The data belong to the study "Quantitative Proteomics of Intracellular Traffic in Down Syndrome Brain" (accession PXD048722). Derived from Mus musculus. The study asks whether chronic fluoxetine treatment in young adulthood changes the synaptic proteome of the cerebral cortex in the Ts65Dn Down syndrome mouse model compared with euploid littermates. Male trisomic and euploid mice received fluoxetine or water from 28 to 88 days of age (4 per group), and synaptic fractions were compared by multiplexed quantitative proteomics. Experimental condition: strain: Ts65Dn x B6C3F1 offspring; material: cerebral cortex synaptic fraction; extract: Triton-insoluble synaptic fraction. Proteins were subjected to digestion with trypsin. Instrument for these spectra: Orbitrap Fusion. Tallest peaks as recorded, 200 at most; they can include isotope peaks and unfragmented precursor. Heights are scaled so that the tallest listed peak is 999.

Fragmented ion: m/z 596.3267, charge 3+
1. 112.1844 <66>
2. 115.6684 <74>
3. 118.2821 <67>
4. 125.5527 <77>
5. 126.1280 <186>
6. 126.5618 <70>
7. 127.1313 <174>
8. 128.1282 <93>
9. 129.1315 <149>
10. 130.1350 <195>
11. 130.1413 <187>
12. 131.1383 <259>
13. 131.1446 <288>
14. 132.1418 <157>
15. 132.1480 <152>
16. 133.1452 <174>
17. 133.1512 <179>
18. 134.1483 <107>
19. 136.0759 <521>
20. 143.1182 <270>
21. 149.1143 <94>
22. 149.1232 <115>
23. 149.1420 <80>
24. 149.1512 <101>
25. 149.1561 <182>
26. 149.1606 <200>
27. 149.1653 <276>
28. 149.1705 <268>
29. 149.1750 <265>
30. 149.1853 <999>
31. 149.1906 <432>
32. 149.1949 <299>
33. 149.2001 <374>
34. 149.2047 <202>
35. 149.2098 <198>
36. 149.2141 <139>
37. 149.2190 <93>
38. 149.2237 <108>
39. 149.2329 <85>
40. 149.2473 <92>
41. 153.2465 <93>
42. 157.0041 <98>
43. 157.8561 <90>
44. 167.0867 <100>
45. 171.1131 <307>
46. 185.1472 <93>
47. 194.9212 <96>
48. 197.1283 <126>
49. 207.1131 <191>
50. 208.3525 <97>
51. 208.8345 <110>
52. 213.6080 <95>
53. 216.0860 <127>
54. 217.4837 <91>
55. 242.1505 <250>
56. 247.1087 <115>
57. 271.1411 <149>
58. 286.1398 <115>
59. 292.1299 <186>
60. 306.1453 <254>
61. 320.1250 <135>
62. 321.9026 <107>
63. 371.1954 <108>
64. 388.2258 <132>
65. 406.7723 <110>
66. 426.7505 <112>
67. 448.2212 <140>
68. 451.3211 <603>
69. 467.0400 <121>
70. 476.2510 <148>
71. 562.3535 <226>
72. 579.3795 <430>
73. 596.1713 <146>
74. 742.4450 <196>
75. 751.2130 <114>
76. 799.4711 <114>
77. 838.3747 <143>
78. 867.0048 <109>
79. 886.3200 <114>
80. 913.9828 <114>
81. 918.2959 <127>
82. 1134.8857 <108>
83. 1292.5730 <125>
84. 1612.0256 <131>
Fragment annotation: 451.3211 -> y1 +K(tmtpro), 579.3795 -> y2 +Q, 742.4450 -> y3 +Y, 171.1131 -> b2 +VA, 242.1505 -> b3 +A, 476.2510 -> b5 +YA, 562.3535 -> y2-NH3, 143.1182 -> a2, 271.1411 -> int AAQ, 306.1453 -> int AAY, 371.1954 -> int QLE, 136.0759 -> imm. Y, 126.1280 -> reporter, 127.1313 -> reporter, 128.1282 -> reporter, 129.1315 -> reporter, 130.1350 -> reporter, 130.1413 -> reporter, 131.1383 -> reporter, 131.1446 -> reporter, 132.1418 -> reporter, 132.1480 -> reporter, 133.1452 -> reporter, 133.1512 -> reporter, 134.1483 -> reporter
Proposed peptide: VAAYAAQLEQYQK(tmtpro)
Certainty: 99%
Formula: C75[13C]7H128N18[15N]2O24
Precursor error: -0.2 ppm
Share of listed intensity explained: 39%
Cleavages seen: 6 of 12
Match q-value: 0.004
Protein match: Beta-soluble NSF attachment protein (Napb, P28663)
Species: Mus musculus
Precursor neutral mass: 1785.958 Da
Stretches of unproven order: V1-A2, Y4-A5, A6-Q10